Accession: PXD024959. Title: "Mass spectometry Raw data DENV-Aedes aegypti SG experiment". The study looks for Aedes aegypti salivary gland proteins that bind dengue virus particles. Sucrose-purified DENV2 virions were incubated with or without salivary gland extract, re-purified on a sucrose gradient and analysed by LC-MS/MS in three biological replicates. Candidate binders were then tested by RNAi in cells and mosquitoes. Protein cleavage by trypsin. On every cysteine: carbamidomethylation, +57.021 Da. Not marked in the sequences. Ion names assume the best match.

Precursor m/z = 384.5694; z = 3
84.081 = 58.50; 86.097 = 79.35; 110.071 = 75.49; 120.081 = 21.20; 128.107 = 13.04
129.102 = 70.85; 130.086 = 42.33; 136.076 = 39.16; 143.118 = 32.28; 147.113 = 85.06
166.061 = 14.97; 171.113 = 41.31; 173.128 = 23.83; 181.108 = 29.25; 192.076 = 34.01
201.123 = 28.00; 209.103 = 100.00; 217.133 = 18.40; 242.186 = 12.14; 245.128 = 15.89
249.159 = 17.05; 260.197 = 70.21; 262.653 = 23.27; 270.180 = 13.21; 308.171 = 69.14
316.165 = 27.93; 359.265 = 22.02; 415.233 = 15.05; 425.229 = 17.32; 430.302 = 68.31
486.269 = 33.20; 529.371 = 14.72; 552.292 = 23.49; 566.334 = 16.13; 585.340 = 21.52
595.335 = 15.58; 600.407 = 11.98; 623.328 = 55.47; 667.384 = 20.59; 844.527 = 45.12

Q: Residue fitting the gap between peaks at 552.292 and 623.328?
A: The difference is 71.036, which corresponds to alanine (A), residue mass 71.037.

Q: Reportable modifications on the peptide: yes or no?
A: The answer is no.

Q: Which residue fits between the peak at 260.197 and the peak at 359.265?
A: It works out to 99.068, which fits valine (V) (residue mass 99.068).

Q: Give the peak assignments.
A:
- Imm-K-NH3, 84.081
- Imm-L/I, 86.097
- Imm-H, 110.071
- Imm-F, 120.081
- y1-H2O, 129.102
- y1-NH3, 130.086
- a2, 143.118
- y1, 147.113
- b2, 171.113
- int AH-CO, 181.108
- int AH, 209.103
- int PF-CO, 217.133
- y2-H2O, 242.186
- int PF, 245.128
- y2, 260.197
- int VAV, 270.180
- b3, 308.171
- int PFA, 316.165
- y3, 359.265
- int PFAV, 415.233
- y4, 430.302
- int PFAVA, 486.269
- y5, 529.371
- b5, 552.292
- int PFAVAV, 585.340
- a6, 595.335
- y6, 600.407
- b6, 623.328
- y8, 844.527

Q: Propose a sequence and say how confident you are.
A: VAHPFAVAVLK 99%

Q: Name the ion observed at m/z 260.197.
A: m/z 260.197, ion y2, the last 2 residues (LK), charge 1+.

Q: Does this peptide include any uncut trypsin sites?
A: No site was missed.